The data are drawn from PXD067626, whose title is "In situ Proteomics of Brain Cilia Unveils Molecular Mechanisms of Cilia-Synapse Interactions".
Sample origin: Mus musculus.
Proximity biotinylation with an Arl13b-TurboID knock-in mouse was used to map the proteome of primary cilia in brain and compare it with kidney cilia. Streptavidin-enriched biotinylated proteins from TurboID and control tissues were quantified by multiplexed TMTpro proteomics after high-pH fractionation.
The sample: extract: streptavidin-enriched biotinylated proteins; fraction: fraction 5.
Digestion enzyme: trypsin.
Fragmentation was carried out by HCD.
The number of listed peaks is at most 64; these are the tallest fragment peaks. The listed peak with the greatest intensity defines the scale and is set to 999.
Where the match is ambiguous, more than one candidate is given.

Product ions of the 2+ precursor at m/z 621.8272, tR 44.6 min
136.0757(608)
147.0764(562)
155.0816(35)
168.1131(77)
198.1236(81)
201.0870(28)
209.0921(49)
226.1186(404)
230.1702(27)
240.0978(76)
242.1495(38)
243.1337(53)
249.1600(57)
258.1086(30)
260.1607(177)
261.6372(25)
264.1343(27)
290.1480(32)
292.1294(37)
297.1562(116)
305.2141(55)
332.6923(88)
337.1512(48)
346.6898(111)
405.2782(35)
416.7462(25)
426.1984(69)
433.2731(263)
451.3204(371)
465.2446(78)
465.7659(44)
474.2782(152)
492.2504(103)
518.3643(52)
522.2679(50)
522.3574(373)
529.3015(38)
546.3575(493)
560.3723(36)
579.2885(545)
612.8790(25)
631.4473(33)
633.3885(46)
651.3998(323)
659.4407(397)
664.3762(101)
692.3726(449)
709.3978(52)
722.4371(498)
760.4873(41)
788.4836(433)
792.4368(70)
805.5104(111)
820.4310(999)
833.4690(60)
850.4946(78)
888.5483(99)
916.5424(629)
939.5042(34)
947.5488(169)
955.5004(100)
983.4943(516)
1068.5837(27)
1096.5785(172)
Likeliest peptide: (tmtpro)-C(cam)GGIQYLQ (99%)
Modifications: a TMTpro tag on the N-terminus and carbamidomethylation on C1
Formula: C48[13C]7H88N12[15N]2O16S
Mass error: -0.0 ppm
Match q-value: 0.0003
Taxon: Mus musculus
Cleavage: one end was not made by the enzyme
Residues the ladder does not order: none
Identified fragments:
- 147.0764: y1
- 260.1607: y2
- 465.2446: b1
- 522.2679: b2
- 579.2885: b3
- 692.3726: b4
- 820.4310: b5
- 983.4943: b6
- 1096.5785: b7
- 242.1495: y2-H2O
- 243.1337: y2-NH3
- 664.3762: a4
- 792.4368: a5
- 955.5004: a6
- 1068.5837: a7
- 136.0757: imm. Y
- 305.2141: intact tag